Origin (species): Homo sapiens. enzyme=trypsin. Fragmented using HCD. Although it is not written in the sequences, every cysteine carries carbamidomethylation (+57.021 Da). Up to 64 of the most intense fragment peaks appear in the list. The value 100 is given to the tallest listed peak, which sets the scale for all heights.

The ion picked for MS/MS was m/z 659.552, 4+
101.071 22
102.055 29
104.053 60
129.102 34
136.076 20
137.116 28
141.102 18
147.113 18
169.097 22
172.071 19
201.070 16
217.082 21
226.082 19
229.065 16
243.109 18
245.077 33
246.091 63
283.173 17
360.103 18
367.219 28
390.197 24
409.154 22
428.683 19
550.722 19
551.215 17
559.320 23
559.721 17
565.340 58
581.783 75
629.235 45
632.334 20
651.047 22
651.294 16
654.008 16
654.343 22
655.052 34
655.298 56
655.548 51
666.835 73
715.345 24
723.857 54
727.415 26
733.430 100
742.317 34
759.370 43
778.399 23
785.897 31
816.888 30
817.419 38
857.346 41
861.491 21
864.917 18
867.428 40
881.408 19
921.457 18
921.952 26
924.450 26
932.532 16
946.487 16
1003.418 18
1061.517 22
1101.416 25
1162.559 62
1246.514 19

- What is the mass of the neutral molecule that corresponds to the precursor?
  Mass (neutral) 2634.179 Da, computed as (m/z − 1.00728) × 4.

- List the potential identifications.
  1) QNCKDLDEDANGITDEGKEINEK [99%]

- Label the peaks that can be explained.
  {"101.071": "a1", "102.055": "imm. E", "129.102": "y1-H2O", "147.113": "y1", "172.071": "internal NG", "217.082": "internal TD", "226.082": "b2-NH3", "243.109": "b2", "245.077": "internal DE", "360.103": "internal DED", "390.197": "y3", "428.683": "b7-H2O++", "550.722": "b9-H2O++", "551.215": "b9-NH3++", "559.721": "b9++", "581.783": "y10++", "629.235": "b5-NH3", "632.334": "y5", "655.052": "precursor-H2O++++", "655.298": "precursor-NH3++++", "655.548": "precursor-NH3++++ M+1", "666.835": "y12++", "715.345": "y13-NH3++", "723.857": "y13++", "742.317": "b6-NH3", "759.370": "y14++", "816.888": "y15++", "857.346": "b7-NH3", "881.408": "y16++", "946.487": "y8", "1003.418": "b8", "1061.517": "y9", "1101.416": "b9-NH3", "1162.559": "y10"}

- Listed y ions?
  y1, y3, y5, y8, y9, y10, y12, y13, y14, y15 and y16.

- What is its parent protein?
  Deoxynucleotidyltransferase terminal-interacting protein 2 (DNTTIP2, Q5QJE6), residues 294 to 316.

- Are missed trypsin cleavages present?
  No cut occurred after K4 and K18, so the count is 2.